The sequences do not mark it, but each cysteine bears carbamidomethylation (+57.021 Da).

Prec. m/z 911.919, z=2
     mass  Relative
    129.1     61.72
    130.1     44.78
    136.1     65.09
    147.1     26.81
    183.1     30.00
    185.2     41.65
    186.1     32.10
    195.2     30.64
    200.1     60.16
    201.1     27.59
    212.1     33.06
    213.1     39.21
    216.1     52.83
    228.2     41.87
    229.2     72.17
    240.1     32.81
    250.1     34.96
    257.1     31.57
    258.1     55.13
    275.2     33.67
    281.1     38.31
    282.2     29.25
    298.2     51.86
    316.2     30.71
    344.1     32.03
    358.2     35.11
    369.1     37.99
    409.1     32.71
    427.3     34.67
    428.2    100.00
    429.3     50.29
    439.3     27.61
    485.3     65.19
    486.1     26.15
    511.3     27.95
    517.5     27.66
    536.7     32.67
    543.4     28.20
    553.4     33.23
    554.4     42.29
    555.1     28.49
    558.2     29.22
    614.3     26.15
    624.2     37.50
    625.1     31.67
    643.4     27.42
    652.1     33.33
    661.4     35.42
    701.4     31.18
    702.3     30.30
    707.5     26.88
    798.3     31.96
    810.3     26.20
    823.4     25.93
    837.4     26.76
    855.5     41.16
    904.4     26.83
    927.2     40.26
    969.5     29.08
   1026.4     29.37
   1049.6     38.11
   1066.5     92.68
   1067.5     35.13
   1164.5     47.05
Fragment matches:
| m/z | ion |
|---|---|
| 129.1 | y1-H2O+ |
| 147.1 | y1+ |
| 212.1 | b2-NH3+ |
| 229.2 | b2+ |
| 257.1 | y2-H2O+ |
| 275.2 | y2+ |
| 316.2 | b3+ |
| 369.1 | b4-H2O+ |
| 485.3 | y4+ |
| 486.1 | y4+ isotope |
| 554.4 | y5-H3PO4+ |
| 558.2 | b6+ |
| 701.4 | y6-H3PO4+ |
| 855.5 | y8-H3PO4+ |
| 969.5 | y9-H3PO4+ |
| 1066.5 | y10-H3PO4+ |
| 1067.5 | y9+ |
| 1164.5 | y10+ |
Putative IDs:
  NNSAGNTPNGPFS[+79.9663]PIQK, very high
Modifications: phosphorylation on S13
Molecular formula: C74H116N23O29P
Calculated mass: 1821.8047 Da
Matched intensity: 31%
Taxon: Saccharomyces cerevisiae
Precursor neutral mass: 1821.823 Da

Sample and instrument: This one is from Saccharomyces cerevisiae. Enzymatic digestion was performed using trypsin. What were the spectra measured on? Orbitrap Fusion Lumos. Expect fragment mass errors of up to 0.5 m/z.